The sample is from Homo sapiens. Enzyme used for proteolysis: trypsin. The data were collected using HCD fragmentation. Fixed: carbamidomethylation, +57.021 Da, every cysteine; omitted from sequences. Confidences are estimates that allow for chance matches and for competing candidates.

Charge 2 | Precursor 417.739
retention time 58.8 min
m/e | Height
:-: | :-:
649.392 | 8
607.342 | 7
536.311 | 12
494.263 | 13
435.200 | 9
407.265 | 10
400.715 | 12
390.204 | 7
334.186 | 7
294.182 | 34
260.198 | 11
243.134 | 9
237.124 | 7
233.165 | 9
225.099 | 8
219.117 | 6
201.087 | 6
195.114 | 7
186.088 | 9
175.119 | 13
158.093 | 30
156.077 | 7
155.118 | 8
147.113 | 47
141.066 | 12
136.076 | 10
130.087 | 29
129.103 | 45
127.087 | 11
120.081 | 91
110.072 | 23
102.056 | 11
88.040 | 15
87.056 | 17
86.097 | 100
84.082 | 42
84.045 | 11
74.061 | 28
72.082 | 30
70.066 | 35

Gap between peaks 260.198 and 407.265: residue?
It works out to 147.067, which fits phenylalanine (F) (residue mass 147.068).

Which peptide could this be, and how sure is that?
NALEFIK (0.99)

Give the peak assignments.
ion	m/z
imm E-H2O	84.05
imm K-NH3	84.08
imm L/I	86.10
a1	87.06
imm E	102.06
imm F	120.08
y1-H2O	129.10
y1-NH3	130.09
y1	147.11
a2	158.09
b2	186.09
LE internal	243.13
y2	260.20
LEF internal	390.20
y3	407.27
y4	536.31
y5	649.39